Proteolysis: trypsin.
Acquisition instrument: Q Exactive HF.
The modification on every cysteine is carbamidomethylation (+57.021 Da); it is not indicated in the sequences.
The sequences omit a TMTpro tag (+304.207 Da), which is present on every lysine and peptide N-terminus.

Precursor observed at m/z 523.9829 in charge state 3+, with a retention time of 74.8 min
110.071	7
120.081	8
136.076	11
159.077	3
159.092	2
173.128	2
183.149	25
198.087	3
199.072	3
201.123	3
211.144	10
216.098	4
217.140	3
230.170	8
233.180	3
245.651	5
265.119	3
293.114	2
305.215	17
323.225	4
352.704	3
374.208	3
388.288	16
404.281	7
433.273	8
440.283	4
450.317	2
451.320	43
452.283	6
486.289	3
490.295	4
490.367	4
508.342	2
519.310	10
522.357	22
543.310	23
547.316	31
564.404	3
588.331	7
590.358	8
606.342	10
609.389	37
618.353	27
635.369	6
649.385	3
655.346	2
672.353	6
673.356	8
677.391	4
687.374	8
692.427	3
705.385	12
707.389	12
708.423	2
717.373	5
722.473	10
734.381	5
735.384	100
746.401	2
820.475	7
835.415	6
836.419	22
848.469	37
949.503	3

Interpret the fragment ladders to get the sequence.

Precursor record: m/z 523.9829 | charge 3+ | neutral mass 1568.927 Da.

Reading the y ions from the C-terminus, with water plus a proton (19.018) as the start:
y1 451.320: +432.302 = K(+304.21)
y2 522.357: +71.037 = A
y3 609.389: +87.032 = S
y4 722.473: +113.084 = L/I
Last y ion to MH+: 847.46 = a gap, left open

From the N-terminus, the b series, with one proton (1.007) as its origin:
b1 404.281: +403.274 = V with the terminal +304.21
b2 519.310: +115.029 = D
b3 606.342: +87.032 = S
b4 735.384: +129.042 = E
b5 848.469: +113.085 = L/I

Peptide matched to the spectrum: VDSEILSAK, computed mass 1568.927 Da. Caveat: nothing in these steps tells L from I.

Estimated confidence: high, 99%
Ion assignments: 159.077 [int. SA], 173.128 [int. LS-CO], 201.123 [int. LS], 305.215 [cleaved tag], 404.281 [b1+], 451.320 [y1+], 519.310 [b2+], 522.357 [y2+], 588.331 [b3-H2O+], 606.342 [b3+], 609.389 [y3+], 707.389 [a4+], 717.373 [b4-H2O+], 722.473 [y4+], 735.384 [b4+], 820.475 [a5+], 848.469 [b5+]